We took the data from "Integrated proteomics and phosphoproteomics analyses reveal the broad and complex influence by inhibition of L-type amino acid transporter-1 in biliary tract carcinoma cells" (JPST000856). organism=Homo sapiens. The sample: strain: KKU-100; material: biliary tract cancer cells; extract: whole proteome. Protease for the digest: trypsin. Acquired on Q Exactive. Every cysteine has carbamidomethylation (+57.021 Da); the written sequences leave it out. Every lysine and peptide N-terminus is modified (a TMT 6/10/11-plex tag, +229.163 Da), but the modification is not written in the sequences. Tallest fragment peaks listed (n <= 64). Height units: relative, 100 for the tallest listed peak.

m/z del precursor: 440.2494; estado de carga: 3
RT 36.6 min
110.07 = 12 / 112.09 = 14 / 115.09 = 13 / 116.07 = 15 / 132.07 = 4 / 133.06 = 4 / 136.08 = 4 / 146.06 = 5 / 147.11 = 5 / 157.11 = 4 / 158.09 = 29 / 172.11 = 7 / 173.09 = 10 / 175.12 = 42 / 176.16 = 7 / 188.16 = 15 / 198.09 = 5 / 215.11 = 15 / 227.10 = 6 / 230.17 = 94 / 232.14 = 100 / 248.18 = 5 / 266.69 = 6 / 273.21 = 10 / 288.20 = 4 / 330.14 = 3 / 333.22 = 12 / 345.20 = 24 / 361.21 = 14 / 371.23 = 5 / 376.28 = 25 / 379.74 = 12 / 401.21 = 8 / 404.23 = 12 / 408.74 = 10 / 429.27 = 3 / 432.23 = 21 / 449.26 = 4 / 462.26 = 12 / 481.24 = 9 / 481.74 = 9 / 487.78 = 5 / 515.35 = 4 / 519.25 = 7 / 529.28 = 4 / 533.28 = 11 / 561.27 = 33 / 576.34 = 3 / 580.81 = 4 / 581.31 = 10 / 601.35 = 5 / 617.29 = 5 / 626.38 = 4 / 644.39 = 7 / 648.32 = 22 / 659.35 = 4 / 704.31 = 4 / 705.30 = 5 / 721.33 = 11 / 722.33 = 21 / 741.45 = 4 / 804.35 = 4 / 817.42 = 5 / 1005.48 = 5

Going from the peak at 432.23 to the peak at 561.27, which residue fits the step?
Subtraction gives 129.04, which matches the residue mass of glutamate (E) (129.04).

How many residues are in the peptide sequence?
The peptide is 7 residues long.

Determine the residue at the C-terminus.
Lysine, i.e. K.

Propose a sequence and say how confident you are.
DSEPERK
How sure: 95%

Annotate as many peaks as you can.
mz,ion
112.09,immonium R-17
230.17,tag ion
266.69,y2(2+)
345.20,b1
371.23,y4-17(2+)
376.28,y1
379.74,y4(2+)
404.23,a2
432.23,b2
487.78,y6(2+)
515.35,y2-17
533.28,a3
561.27,b3
644.39,y3-17
741.45,y4-17

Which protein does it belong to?
Zinc finger protein 638 (ZNF638, Q14966), residues 1892 to 1898.

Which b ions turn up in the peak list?
b1, b2 and b3.

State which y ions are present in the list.
y1, y2, y4 and y6.

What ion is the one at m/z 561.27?
What appears at m/z 561.27 is b3, namely the first 3 residues (DSE), charge 1+.